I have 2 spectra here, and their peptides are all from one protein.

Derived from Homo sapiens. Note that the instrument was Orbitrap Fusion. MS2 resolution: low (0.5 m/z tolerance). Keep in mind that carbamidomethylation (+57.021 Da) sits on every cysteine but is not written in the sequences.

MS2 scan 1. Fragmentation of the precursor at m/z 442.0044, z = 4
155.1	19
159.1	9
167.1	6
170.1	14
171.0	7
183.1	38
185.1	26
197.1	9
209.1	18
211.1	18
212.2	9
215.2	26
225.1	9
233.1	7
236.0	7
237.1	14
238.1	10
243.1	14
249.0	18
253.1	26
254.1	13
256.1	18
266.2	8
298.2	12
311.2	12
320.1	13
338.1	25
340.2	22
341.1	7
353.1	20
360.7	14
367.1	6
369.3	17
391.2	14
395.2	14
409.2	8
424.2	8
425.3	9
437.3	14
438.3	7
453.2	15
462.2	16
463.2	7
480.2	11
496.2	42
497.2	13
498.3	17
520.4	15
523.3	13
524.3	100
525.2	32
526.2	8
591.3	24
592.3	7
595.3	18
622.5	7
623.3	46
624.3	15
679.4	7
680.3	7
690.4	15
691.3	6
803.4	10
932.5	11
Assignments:
- y1+, 155.1
- y3+, 391.2
- y4+, 462.2
- y5+, 591.3
- y6+, 690.4
- y7+, 803.4
- y8+, 932.5
- y9++, 523.3
- b2+, 266.2
- b3+, 395.2
- b4+, 524.3
- b5+, 623.3
- b6++, 360.7
- y2-NH3+, 237.1
- a3+, 367.1
- a4+, 496.2
- a5+, 595.3
- b4+ M+1, 525.2
- y5+ M+1, 592.3
- b5+ M+1, 624.3
- y6+ M+1, 691.3
Shortlist: {"VR[+10.0083]EEVPLELVEAHVK[+8.0142]": 0.99}

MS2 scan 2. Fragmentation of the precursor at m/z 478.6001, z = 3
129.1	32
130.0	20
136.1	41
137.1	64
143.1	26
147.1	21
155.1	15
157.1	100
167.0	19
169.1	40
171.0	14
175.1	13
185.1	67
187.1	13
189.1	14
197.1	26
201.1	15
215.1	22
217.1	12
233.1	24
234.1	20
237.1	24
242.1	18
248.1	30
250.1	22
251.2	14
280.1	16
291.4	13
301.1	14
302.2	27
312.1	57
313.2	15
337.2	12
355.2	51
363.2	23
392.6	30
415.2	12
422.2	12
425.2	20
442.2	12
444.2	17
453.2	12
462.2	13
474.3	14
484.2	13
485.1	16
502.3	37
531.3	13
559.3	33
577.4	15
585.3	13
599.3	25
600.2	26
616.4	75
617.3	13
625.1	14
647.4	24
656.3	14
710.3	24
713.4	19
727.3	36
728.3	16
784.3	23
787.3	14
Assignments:
- y1+, 185.1
- y3+, 355.2
- y4+, 502.3
- y5+, 616.4
- y10++, 585.3
- b3+, 363.2
- b4+, 462.2
- b5+, 577.4
- y5-NH3+, 599.3
- b2-H2O+, 248.1
- b5-H2O+, 559.3
- y5+ M+1, 617.3
Shortlist: {"EK[+8.0142]PVDLQNFGLR[+10.0083]": 0.99}

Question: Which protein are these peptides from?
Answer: SWI/SNF complex subunit SMARCC1 (SMARCC1, Q92922).

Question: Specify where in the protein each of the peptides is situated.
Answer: EKPVDLQNFGLR (591-602), VREEVPLELVEAHVK (725-739).

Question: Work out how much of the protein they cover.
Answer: Covered residues: 27/1105 (2%).